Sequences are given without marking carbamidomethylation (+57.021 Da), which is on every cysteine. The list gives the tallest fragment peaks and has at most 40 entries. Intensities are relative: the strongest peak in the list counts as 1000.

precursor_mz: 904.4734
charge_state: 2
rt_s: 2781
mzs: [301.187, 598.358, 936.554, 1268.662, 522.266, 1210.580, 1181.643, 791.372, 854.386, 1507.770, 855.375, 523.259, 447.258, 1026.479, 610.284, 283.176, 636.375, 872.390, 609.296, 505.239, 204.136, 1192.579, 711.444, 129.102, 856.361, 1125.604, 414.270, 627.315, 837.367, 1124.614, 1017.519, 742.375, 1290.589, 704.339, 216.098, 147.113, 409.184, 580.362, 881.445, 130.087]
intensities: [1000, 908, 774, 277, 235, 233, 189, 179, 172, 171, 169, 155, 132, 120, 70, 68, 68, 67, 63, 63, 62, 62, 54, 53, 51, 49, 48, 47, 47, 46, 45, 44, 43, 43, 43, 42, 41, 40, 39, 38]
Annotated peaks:
| m/z | ion |
|---|---|
| 147.113 | y1 +K |
| 204.136 | y2 +G |
| 301.187 | y3 +P |
| 414.270 | y4 +L |
| 598.358 | y6 +PS |
| 711.444 | y7 +L |
| 936.554 | y10 +PGA |
| 1124.614 | y12 +GM |
| 1181.643 | y13 +G |
| 1268.662 | y14 +S |
| 627.315 | b7 |
| 872.390 | b10 +GGM |
| 1026.479 | b12 +PG |
| 1210.580 | b14 +AL |
| 1507.770 | b17 +PSL |
| 129.102 | y1-H2O |
| 130.087 | y1-NH3 |
| 283.176 | y3-H2O |
| 409.184 | b5-H2O |
| 522.266 | b6-H2O |
| 523.259 | b6-NH3 |
| 609.296 | b7-H2O |
| 610.284 | b7-NH3 |
| 854.386 | b10-H2O |
| 855.375 | b10-NH3 |
| 1192.579 | b14-H2O |
| 1290.589 | b15-NH3 |
| 216.098 | int(NT) |
Call: GPNTGLSGGMPGALPSLPGK, 0.99
Formula: C78H130N22O25S
Precursor mass error: +1.3 ppm
Intensity explained: 87%
Backbone bonds with an ion: 11 of 19
Source protein: Mitochondrial import receptor subunit TOM22 homolog (TOMM22, Q9NS69)
Species: Homo sapiens
Precursor neutral mass: 1806.932 Da
Residues whose order the peaks leave open: G1-L6, G9-M10, P11-G12, P15-S16

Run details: Organism(s): Homo sapiens. Ions fragmented via HCD.